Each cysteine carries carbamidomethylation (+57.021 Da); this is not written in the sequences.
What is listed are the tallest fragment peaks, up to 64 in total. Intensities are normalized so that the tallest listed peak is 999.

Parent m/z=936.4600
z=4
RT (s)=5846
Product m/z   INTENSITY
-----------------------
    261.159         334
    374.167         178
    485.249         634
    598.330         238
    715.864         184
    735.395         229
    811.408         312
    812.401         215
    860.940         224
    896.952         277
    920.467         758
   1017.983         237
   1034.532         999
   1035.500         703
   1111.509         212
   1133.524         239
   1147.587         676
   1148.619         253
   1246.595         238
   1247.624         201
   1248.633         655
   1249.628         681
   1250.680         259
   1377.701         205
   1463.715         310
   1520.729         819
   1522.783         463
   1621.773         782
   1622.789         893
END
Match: FIENEEGKWLYLGEDGAAVTGSQTINGQHLYFR
Match probability: 0.90
Next best: nothing close
Modified residues: none
Molecular formula: C169H248N44O53
Theoretical neutral mass: 3741.8063 Da
Precursor mass error: +1.2 ppm
Protein: Glucosyltransferase-I (gtfB, P08987)
Taxon: Streptococcus mutans
Observed mass: 3741.811 Da
Residues the ladder does not order: F1-I2, E3-W9, Y11-L12, G13-E14, D15-A18, T20-G21, S22-Q23, G27-Q28, Y31-R33
Peaks accounted for: 261.159: b2, 374.167: int(TGSQ), 485.249: y3, 598.330: y4, 735.395: y5, 811.408: y14²⁺, 860.940: y15²⁺, 920.467: y7, 1017.983: y19²⁺, 1034.532: y8, 1133.524: b9, 1147.587: y9, 1246.595: b10, 1248.633: y10, 1249.628: y10 isotope, 1463.715: y12, 1522.783: b12

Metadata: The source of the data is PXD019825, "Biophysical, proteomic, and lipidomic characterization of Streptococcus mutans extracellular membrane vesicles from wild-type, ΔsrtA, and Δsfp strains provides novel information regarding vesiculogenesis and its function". Origin (species): Streptococcus mutans serotype C. Conditions of this sample: material: cytoplasmic membrane; medium: Terleckyj defined medium; genotype: sfp deletion. The enzyme used for digestion was trypsin. The instrument used was Q Exactive HF.